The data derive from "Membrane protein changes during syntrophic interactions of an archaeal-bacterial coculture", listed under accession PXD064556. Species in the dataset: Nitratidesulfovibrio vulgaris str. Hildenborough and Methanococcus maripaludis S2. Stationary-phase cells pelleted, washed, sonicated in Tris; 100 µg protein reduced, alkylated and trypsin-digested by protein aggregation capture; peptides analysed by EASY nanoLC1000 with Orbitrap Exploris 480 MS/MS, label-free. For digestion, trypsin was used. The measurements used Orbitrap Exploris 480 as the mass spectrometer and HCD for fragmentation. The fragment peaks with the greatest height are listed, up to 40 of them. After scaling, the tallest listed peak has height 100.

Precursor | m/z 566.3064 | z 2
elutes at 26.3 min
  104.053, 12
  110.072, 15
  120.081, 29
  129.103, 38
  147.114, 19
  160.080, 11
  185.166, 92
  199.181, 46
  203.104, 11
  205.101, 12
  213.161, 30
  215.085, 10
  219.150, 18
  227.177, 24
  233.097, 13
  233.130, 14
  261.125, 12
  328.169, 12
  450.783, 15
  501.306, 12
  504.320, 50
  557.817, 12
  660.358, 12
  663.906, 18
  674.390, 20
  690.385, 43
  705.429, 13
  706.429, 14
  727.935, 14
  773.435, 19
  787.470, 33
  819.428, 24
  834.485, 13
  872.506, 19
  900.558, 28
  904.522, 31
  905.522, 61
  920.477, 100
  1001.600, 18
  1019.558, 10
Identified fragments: 660.358 -> y6+
Sequences that fit:
  ATLEGLGSDLR: 60%